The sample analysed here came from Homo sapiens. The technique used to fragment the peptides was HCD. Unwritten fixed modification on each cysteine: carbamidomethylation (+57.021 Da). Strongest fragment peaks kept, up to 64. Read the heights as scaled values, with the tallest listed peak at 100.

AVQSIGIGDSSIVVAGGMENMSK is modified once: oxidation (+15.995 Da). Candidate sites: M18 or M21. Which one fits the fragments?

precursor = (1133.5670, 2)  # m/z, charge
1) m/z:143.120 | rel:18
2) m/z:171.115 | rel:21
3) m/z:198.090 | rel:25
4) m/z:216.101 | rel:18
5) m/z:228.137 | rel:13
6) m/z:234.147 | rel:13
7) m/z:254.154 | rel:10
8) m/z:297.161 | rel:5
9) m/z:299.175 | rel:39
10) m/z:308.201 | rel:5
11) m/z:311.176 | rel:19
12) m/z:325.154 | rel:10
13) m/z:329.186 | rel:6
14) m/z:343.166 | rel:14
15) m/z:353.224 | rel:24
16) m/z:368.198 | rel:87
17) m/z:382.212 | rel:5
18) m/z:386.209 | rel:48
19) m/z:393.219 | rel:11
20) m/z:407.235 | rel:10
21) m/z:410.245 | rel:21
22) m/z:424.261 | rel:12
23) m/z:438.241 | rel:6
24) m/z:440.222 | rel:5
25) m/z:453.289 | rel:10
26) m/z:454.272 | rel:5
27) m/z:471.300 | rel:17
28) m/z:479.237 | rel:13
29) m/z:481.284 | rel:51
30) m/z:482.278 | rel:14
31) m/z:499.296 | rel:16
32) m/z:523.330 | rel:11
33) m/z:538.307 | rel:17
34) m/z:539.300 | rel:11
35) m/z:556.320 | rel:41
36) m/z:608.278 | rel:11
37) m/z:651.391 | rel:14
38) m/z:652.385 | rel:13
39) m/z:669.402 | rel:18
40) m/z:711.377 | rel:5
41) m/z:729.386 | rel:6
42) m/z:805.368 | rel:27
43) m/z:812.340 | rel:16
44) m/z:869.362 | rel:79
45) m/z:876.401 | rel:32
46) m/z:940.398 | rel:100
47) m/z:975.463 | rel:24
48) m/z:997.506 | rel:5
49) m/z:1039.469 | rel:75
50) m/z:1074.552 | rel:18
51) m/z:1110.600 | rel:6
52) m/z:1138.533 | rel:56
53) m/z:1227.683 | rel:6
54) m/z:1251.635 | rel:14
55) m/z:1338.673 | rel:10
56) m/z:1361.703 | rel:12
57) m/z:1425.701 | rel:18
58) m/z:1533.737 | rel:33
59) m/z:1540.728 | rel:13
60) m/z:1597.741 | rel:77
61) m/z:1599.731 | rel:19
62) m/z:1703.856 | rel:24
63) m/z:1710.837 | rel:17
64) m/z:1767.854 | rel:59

It is on M18, making the peptide AVQSIGIGDSSIVVAGGM[+15.9949]ENMSK. A modification at M18 accounts for y4 at 479.237 and y5 at 608.278, whereas one at M21 does not.

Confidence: near certain, 99%
Annotation: 143.12 [a2]; 171.12 [b2]; 198.09 [internal QS-H2O]; 216.10 [internal QS]; 228.14 [internal VQ]; 234.15 [y2]; 299.18 [b3]; 311.18 [internal QSI-H2O]; 329.19 [internal QSI]; 343.17 [internal GIGD]; 368.20 [b4-H2O]; 386.21 [b4]; 471.30 [a5]; 479.24 [y4]; 481.28 [b5-H2O]; 499.30 [b5]; 538.31 [b6-H2O]; 556.32 [b6]; 608.28 [y5]; 651.39 [b7-H2O]; 669.40 [b7]; 805.37 [y8-CH4SO]; 812.34 [y7]; 869.36 [y8]; 876.40 [y9-CH4SO]; 940.40 [y9]; 997.51 [b11-H2O]; 1039.47 [y10]; 1110.60 [b12-H2O]; 1138.53 [y11]; 1227.68 [b13]; 1251.64 [y12]; 1338.67 [y13]; 1425.70 [y14]; 1533.74 [y16-CH4SO]; 1540.73 [y15]; 1597.74 [y16]; 1703.86 [y18-CH4SO]; 1710.84 [y17]; 1767.85 [y18]